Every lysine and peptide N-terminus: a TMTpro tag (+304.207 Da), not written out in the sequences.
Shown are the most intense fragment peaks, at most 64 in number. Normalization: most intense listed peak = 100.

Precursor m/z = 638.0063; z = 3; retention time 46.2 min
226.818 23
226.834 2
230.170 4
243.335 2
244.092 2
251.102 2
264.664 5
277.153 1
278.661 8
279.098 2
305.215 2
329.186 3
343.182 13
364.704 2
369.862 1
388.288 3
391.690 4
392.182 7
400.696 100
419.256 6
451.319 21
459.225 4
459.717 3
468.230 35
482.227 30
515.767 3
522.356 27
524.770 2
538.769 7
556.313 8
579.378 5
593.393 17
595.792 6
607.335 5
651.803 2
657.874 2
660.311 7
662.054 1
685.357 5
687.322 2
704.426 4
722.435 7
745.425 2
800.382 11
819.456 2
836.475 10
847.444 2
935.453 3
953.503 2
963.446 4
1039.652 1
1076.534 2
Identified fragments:
244.092 int. NE
251.102 int. DY-28
277.153 int. YL
278.661 b2^2
279.098 int. DY
305.215 whole tag
343.182 b3^2
391.690 b4-18^2
392.182 b4-17^2
400.696 b4^2
419.256 b1
451.319 y1
482.227 b5^2
522.356 y2
538.769 b6^2
556.313 b2
593.393 y3
595.792 b7^2
651.803 b8-17^2
660.311 b8^2
685.357 b3
687.322 b9-17^2
704.426 y4-18
722.435 y4
800.382 b4
819.456 y5-17
836.475 y5
935.453 a5
963.446 b5
1076.534 b6
Candidate peptides: {"NHEDYLNEAAK": "very high"}
Mods: only the fixed ones
Mass error: -0.7 ppm
Matched intensity: 74%
Bonds covered: 10 of 10
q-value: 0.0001
Protein's organism: Bdellovibrio bacteriovorus
Observed mass: 1910.997 Da

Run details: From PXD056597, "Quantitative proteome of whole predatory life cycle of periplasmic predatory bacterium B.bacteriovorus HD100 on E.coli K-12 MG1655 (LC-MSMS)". The sample derives from Bdellovibrio bacteriovorus HD100. Proteolysis: trypsin. Data were collected on Orbitrap Fusion Lumos.